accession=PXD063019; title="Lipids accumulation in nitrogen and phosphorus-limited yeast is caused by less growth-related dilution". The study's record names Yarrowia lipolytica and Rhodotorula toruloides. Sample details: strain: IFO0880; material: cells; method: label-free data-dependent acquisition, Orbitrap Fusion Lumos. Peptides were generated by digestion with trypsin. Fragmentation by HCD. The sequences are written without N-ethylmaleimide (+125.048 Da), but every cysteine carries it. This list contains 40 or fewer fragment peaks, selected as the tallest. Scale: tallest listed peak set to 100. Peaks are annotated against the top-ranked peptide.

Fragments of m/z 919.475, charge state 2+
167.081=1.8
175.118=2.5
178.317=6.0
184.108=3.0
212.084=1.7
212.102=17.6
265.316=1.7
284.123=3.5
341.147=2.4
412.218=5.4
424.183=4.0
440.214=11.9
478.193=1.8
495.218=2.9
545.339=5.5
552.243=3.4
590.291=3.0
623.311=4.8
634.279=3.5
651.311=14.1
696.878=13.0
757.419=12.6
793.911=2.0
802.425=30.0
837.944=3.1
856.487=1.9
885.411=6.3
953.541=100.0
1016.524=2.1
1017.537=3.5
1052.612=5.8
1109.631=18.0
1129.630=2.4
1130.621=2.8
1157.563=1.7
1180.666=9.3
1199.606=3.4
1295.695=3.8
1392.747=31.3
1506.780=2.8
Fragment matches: 175.12 [y1] | 545.34 [y5] | 757.42 [y7] | 856.49 [y8] | 953.54 [y9] | 1052.61 [y10] | 1109.63 [y11] | 1180.67 [y12] | 1295.70 [y13] | 1392.75 [y14] | 696.88 [y14^2+] | 1506.78 [y15] | 802.43 [y16^2+] | 837.94 [y17^2+] | 885.41 [b9] | 793.91 [y16-NH3^2+] | 184.11 [int PN-CO] | 212.10 [int PN] | 284.12 [int PDA] | 341.15 [int PDAG] | 424.18 [int PNPD] | 440.21 [int PDAGV] | 495.22 [int PNPDA] | 552.24 [int PNPDAG]
Assignment: YAPNPDAGVPVPDSVLAR [firm, 99%]
Modified residues: none; Formula: C82H128N22O26; Matched intensity: 83%; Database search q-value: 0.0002; Neutral mass: 1836.935 Da; Residues whose order the peaks leave open: P12-D13, S14-A17